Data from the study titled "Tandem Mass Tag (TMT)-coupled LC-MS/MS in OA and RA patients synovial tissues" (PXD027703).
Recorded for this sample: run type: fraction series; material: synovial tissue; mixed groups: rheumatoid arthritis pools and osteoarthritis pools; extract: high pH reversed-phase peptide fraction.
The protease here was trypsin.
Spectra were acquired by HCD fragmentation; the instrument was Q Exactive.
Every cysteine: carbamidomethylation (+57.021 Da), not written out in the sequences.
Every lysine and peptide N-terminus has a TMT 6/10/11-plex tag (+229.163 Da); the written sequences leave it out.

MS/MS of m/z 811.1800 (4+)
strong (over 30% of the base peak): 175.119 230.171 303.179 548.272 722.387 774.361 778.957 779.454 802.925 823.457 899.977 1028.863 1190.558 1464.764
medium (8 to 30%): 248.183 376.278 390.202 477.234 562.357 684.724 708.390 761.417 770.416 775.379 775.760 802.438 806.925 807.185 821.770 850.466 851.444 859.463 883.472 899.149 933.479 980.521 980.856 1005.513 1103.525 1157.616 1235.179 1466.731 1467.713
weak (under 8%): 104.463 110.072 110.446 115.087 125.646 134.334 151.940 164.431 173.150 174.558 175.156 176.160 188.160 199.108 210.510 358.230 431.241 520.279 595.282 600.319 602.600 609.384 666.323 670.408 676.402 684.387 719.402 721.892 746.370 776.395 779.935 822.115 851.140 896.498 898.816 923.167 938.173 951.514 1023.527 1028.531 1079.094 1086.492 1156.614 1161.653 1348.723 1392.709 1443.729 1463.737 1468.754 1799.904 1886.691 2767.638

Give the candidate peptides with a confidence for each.
* CSAPEPSQKPPGKPCPGLAYEQR	99%

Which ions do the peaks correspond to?
230.171: intact tag; 899.977: y14^2; 722.387: b9^2; 774.361: b5; 303.179: y2; 1190.558: y10; 548.272: b3; 823.457: y18^3; 175.119: y1; 802.925: y12^2; 980.856: b21^3 M+1; 933.479: y8; 684.724: b13^3; 477.234: b2; 851.444: y13^2; 806.925: parent-NH3^4; 770.416: b15^3; 821.770: b17^3; 390.202: b1; 859.463: b18^3; 980.521: b21^3; 520.279: a3; 896.498: PEPSQK internal; 746.370: a5; 670.408: PSQK internal; 719.402: y15^3; 951.514: y22^3; 898.816: y20^3; 600.319: y14^3; 666.323: y5; 1086.492: b8; 595.282: y4

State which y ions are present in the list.
y1, y2, y4, y5, y8, y10, y12, y13, y14, y15, y18, y20 and y22.

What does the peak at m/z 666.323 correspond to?
Ion: y5. m/z: 666.323. Corresponds to the last 5 residues (AYEQR), charge 1+.

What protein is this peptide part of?
Properdin (CFP, P27918), residues 224 to 246.